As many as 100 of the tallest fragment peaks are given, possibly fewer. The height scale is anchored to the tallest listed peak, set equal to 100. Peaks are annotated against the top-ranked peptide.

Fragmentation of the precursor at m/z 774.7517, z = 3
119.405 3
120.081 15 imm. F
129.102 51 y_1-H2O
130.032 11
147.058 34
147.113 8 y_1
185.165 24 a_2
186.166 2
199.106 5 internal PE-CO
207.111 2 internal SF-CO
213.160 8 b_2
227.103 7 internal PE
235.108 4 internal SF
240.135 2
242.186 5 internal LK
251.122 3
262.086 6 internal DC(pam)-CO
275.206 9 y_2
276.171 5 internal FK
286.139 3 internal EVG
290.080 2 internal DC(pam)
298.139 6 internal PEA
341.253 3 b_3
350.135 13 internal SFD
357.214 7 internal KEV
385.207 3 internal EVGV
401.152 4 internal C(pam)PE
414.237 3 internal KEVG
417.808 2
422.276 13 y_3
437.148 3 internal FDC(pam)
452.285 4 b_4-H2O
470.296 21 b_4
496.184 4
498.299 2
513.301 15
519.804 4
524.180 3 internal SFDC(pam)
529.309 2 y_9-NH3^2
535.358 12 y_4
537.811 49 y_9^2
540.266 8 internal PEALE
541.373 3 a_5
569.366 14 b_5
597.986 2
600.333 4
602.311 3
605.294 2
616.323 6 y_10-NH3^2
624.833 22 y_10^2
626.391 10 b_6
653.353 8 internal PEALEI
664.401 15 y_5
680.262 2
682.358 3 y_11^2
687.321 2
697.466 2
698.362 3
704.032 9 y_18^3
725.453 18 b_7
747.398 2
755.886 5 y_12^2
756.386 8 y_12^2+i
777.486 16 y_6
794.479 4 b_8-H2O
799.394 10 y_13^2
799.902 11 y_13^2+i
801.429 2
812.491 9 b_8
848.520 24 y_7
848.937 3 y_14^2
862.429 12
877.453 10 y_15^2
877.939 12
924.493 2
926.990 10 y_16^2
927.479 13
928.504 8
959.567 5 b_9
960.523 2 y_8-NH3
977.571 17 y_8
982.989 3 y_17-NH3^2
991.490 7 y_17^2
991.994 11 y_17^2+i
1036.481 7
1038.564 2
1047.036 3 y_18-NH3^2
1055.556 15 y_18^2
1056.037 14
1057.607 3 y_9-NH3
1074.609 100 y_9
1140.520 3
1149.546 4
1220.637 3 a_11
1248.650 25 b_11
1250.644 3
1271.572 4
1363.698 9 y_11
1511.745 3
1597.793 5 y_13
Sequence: VLKEVGVSFDC(pam)PEALEIFKK (very likely)
Elemental formula: C107H172N24O31S
Calculated mass: 2321.2341 Da
Intensity explained: 79%
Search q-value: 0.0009
Source protein: Trimethylamine methyltransferase (CPZ25_013865, A0A4P9C9U6)
Location: 27-46
Precursor neutral mass: 2321.233 Da
Residues the ladder does not order: V1-L2

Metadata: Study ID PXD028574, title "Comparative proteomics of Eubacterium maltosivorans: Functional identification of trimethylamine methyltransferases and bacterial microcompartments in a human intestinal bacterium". Material from Eubacterium maltosivorans was analysed. For digestion, trypsin was used. Instrument: Orbitrap Exploris 480, HCD.